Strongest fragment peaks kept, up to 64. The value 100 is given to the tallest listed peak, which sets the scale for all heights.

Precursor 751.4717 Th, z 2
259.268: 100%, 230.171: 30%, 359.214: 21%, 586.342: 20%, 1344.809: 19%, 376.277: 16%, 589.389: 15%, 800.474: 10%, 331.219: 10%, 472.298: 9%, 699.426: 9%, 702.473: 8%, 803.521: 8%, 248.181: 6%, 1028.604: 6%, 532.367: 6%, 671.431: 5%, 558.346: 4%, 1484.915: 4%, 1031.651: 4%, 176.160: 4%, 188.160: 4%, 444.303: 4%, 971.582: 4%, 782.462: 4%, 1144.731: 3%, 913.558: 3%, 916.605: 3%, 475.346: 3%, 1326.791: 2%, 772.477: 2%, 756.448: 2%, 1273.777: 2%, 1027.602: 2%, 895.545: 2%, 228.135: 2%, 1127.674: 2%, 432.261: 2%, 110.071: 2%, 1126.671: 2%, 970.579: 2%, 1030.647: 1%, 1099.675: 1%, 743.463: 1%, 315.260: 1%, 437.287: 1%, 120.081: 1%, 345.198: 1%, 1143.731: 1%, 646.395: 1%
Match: (tmt)-ELNLTLGGVK(tmt)
Match probability: 0.99
Also possible: nothing close
Monoisotopic mass: 1500.9281 Da
Precursor mass error: +0.5 ppm
Explained intensity: 54%
Cleavages seen: 9 of 9
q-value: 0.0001
From protein: Phosphate acetyltransferase (pta, P39646)
Residues: 59-68
Organism: Bacillus subtilis
Fragment matches: 376.277 (y1), 475.346 (y2), 532.367 (y3), 589.389 (y4), 702.473 (y5), 803.521 (y6), 916.605 (y7), 1030.647 (y8), 1143.731 (y9), 359.214 (b1), 472.298 (b2), 586.342 (b3), 699.426 (b4), 800.474 (b5), 913.558 (b6), 970.579 (b7), 1027.602 (b8), 1126.671 (b9), 782.462 (b5-H2O), 895.545 (b6-H2O), 331.219 (a1), 444.303 (a2), 558.346 (a3), 671.431 (a4), 772.477 (a5), 228.135 (int. LN), 230.171 (intact tag), 1127.674 (b9+i)

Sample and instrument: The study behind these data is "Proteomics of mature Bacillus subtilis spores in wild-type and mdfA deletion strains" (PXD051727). Derived from Bacillus subtilis PY79. Sample conditions: strain: PY79; material: mature spores; extract: high pH reversed-phase peptide fraction; fraction: 6. Enzymatic digestion was performed using trypsin. Data acquired on Orbitrap Fusion.